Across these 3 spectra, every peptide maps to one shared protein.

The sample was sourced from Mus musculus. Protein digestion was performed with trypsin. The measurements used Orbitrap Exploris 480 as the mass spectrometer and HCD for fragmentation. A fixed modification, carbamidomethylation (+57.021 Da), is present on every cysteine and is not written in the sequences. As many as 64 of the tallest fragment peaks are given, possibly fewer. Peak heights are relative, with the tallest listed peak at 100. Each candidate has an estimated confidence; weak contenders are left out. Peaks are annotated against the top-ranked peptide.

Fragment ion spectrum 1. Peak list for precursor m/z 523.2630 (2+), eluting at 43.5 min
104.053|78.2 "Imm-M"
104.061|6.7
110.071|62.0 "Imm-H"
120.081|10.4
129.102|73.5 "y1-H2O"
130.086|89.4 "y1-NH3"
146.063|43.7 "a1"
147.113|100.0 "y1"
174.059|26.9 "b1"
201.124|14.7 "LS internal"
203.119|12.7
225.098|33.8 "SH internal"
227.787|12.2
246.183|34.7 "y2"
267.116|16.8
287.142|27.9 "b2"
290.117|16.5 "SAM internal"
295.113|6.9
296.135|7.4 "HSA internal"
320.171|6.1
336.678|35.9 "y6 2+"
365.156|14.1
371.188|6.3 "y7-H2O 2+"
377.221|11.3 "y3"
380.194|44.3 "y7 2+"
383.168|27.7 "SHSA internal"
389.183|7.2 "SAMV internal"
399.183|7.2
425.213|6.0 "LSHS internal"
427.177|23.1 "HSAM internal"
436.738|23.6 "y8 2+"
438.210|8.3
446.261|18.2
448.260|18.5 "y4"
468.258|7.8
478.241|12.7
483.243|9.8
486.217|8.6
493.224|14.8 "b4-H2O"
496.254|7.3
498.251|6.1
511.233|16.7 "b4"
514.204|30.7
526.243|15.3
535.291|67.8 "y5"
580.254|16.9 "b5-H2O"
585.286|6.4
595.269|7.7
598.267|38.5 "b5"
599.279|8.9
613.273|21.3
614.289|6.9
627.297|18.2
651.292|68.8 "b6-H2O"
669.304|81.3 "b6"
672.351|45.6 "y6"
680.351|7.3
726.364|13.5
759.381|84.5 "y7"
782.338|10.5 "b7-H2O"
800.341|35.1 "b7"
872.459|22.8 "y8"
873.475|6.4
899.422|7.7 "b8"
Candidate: [+42.0106]-MLSHSAMVK
Match confidence: 99%

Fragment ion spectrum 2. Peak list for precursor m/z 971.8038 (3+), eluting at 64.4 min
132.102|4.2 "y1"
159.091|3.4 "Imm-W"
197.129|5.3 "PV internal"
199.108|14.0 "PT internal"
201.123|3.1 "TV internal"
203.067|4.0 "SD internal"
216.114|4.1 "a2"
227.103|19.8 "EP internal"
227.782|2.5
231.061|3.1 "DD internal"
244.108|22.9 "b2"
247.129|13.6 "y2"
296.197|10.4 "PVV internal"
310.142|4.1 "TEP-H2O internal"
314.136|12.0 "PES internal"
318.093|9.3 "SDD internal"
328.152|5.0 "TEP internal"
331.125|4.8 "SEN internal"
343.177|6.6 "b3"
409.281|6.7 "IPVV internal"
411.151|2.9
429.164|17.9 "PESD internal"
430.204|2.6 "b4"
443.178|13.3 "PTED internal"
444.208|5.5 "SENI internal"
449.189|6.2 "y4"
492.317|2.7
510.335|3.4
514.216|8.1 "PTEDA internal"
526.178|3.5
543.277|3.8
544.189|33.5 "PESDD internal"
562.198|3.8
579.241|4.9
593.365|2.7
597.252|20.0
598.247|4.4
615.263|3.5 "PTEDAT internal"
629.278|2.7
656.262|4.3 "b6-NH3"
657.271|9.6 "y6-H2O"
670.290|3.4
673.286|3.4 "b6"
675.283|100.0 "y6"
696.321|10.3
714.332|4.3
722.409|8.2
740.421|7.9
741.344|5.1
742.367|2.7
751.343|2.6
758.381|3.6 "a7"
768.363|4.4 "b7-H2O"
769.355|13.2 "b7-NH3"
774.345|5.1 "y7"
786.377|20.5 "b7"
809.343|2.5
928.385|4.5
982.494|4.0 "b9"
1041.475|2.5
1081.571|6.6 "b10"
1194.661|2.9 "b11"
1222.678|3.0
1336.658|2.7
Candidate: GWVSENIPVVITTEPTEDATVPESDDL
Match confidence: 99%

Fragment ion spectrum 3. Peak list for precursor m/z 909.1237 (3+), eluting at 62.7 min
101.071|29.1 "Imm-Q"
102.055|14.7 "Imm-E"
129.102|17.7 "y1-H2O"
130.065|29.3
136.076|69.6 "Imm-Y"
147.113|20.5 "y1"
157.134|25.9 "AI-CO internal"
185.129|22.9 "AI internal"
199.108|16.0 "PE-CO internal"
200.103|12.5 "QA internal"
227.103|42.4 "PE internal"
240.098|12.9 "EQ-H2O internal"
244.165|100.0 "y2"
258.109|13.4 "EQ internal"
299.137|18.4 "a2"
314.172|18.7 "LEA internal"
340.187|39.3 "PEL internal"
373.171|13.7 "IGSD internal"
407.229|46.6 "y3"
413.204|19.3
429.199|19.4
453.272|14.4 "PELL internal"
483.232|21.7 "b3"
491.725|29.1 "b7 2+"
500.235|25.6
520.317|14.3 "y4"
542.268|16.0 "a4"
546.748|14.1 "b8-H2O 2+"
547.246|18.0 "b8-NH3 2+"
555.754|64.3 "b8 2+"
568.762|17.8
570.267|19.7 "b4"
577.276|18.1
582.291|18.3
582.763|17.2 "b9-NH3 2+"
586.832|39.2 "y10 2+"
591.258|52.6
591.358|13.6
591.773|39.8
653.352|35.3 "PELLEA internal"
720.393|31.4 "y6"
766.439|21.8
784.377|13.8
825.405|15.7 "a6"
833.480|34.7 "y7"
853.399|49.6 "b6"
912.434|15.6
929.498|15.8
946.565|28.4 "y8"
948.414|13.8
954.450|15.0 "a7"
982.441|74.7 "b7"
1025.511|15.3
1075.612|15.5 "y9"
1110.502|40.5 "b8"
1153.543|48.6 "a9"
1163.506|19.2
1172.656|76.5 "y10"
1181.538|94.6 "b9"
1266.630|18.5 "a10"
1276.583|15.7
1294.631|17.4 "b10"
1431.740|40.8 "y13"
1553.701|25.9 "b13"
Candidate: YYRSPWEQAIGSDPELLEALYPK
Match confidence: 99%

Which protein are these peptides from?
Myozenin-2 (Myoz2, Q9JJW5).

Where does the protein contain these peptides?
MLSHSAMVK (1-9), YYRSPWEQAIGSDPELLEALYPK (147-169), GWVSENIPVVITTEPTEDATVPESDDL (238-264).

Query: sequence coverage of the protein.
Coverage 22% (59/264 residues).